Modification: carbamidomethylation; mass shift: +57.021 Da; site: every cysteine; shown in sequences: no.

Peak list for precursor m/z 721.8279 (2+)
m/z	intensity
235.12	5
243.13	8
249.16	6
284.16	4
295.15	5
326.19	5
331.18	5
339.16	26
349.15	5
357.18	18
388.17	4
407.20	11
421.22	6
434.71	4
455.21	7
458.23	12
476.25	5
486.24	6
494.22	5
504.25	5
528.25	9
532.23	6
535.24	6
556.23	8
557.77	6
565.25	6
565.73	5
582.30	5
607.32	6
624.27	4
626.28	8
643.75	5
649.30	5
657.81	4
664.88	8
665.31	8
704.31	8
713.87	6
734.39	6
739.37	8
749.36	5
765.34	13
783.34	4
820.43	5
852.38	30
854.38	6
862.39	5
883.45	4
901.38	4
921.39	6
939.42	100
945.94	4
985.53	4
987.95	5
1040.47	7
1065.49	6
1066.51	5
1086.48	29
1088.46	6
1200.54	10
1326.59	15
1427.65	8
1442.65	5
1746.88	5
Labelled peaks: 243.13 b2, 339.16 b3-H2O, 357.18 b3, 407.20 y3, 476.25 a4, 486.24 b4-H2O, 504.25 b4, 765.34 y6, 852.38 y7, 921.39 y8-H2O, 939.42 y8, 1086.48 y9, 1200.54 y10, 1442.65 precursor
Proposed peptide: ELNFSSTEQMEK, probability 0.99
Molecular formula: C60H95N15O24S
Calculated mass: 1441.6395 Da
Precursor error: +1.2 ppm
Bonds covered: 6 of 11
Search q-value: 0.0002
Protein: Retinal rod rhodopsin-sensitive cGMP 3',5'-cyclic phosphodiesterase subunit delta (PDE6D, O43924)
Measured neutral mass: 1441.641 Da

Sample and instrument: Biological source: Homo sapiens. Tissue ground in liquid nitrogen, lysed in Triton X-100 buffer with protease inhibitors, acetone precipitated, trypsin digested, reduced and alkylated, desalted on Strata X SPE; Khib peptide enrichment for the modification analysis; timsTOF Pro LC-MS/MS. The proteins underwent trypsin digestion. The peptides were measured on timsTOF Pro. Processing: isotope clusters collapsed and converted to charge 1; other peaks left as measured.